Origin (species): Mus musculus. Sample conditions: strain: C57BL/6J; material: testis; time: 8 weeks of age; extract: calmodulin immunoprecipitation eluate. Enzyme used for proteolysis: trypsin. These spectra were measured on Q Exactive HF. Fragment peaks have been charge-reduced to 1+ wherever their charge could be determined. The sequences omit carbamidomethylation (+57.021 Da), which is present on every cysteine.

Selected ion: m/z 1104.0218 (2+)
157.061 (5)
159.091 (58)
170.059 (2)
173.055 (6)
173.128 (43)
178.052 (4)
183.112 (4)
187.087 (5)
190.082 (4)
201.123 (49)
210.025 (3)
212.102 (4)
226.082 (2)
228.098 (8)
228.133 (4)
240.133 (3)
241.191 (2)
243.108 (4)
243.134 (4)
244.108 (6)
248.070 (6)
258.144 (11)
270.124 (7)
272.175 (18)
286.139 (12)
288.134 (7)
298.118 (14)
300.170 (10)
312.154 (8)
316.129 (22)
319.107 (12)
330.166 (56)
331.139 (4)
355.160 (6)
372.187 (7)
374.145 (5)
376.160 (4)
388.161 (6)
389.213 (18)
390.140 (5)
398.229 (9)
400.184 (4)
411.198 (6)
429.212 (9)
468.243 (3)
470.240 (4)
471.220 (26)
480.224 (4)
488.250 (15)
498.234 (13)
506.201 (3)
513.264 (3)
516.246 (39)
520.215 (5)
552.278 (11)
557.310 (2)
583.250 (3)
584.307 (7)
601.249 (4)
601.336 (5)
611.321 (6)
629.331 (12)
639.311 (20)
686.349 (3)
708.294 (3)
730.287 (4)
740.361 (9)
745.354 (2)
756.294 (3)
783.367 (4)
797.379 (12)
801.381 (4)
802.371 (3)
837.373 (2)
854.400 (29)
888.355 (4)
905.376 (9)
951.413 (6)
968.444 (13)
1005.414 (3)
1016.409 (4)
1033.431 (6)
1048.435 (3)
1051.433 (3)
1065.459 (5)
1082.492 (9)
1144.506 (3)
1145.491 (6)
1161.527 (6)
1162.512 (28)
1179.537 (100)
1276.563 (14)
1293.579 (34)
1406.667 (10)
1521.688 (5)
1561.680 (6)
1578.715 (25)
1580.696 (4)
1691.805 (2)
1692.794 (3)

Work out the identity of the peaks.
159.091: immonium W; 173.055: int GD; 173.128: a2; 183.112: b2-H2O; 201.123: b2; 212.102: int NP; 228.133: int IN; 243.108: int NQ; 243.134: int LE; 258.144: y2-NH3; 272.175: int WI-CO; 286.139: int IGD; 288.134: int EW-CO; 298.118: int EW-H2O; 300.170: int WI; 312.154: b3-H2O; 316.129: int EW; 330.166: b3; 372.187: y3-NH3; 389.213: y3; 400.184: int GDIN; 429.212: int LEW; 488.250: a4; 498.234: b4-H2O; 516.246: b4; 552.278: y4; 601.336: a5; 611.321: b5-H2O; 629.331: b5; 639.311: y5; 686.349: b6; 740.361: y6; 783.367: b7-H2O; 797.379: y7; 801.381: b7; 837.373: y8-NH3; 854.400: y8; 951.413: y9-NH3; 968.444: y9; 1065.459: y10-NH3; 1082.492: y10; 1161.527: y11-H2O; 1162.512: y11-NH3; 1179.537: y11; 1276.563: y12-NH3; 1293.579: y12; 1406.667: y13; 1521.688: y14; 1561.680: y15-NH3; 1578.715: y15; 1691.805: y16; 1692.794: y16 iso1

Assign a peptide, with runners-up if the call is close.
SLEWIGDINPNNGGTSYNQK
Confidence: 99%
Alternative assignments: none in contention